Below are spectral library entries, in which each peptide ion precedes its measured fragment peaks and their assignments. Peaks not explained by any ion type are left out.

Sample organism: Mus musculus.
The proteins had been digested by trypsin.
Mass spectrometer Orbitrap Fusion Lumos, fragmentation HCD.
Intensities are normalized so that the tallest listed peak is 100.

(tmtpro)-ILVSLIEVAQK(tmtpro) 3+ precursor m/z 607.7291
<pre>
102.0547; 3 [imm E]
143.1180; 3 [internal VA-CO]
171.1128; 3 [internal VA]
173.1285; 3 [internal SL-CO]
183.1125; 5 [internal SL-H2O]
199.1804; 5 [internal LI-CO]
200.1026; 3 [internal AQ]
201.1233; 8 [internal SL]
215.1392; 3 [internal IE-CO]
227.1753; 5 [internal LI]
229.1188; 4 [internal EV]
243.1341; 18 [internal IE]
281.6779; 7 [y(2)-NH3²⁺]
290.1934; 5 [y(2)²⁺]
305.2151; 9 [intact tag]
314.2063; 2 [internal SLI]
317.1981; 3 [y(3)-NH3²⁺]
325.7112; 2 [y(3)²⁺]
356.2195; 2 [internal LIE]
390.3024; 3 [a(1)]
418.2989; 25 [b(1)]
443.2514; 3 [internal SLIE]
451.3200; 79 [y(1)]
531.3833; 27 [b(2)]
561.3683; 8 [y(2)-H2O]
562.3522; 29 [y(2)-NH3]
579.3792; 60 [y(2)]
602.4598; 2 [a(3)]
630.4518; 36 [b(3)]
633.3920; 7 [y(3)-NH3]
650.4163; 69 [y(3)]
699.4730; 68 [b(4)-H2O]
717.4838; 74 [b(4)]
749.4850; 19 [y(4)]
802.5739; 6 [a(5)]
812.5571; 37 [b(5)-H2O]
830.5681; 100 [b(5)]
860.5167; 4 [y(5)-H2O]
878.5307; 13 [y(5)]
943.6520; 20 [b(6)]
991.6119; 2 [y(6)]
1072.6956; 27 [b(7)]
</pre>
Confidence in the match: 99%